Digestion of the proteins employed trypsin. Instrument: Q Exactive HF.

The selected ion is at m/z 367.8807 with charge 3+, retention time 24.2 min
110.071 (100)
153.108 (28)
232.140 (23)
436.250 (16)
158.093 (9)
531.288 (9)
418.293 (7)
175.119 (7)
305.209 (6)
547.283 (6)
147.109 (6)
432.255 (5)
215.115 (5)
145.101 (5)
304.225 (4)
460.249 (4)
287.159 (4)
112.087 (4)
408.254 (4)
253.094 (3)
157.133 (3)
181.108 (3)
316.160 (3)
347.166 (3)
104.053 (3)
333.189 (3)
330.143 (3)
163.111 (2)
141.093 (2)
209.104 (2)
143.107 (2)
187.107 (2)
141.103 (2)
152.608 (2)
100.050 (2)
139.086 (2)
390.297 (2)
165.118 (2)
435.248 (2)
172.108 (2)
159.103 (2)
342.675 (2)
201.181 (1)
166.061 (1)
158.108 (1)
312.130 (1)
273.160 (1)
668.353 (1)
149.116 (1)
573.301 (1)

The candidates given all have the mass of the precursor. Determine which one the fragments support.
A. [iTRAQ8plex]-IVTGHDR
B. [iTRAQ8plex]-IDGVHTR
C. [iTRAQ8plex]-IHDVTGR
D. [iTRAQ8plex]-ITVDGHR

Answer: C ([iTRAQ8plex]-IHDVTGR). Series b and y, matched ions: 3 for A, 3 for B, 7 for C and 3 for D.

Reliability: high
Fragment ions: {"y1 +R": 175.119, "y2 +G": 232.140, "y3 +T": 333.189, "y4 +V": 432.255, "y5 +D": 547.283, "y6++ +H": 342.675, "b1 +[iTRAQ8plex]-I": 418.293, "y1-NH3": 158.093, "y2-NH3": 215.115, "y3-NH3": 316.160, "a1": 390.297, "int HD": 253.094, "H immonium": 110.071, "R-NH3 immonium": 112.087}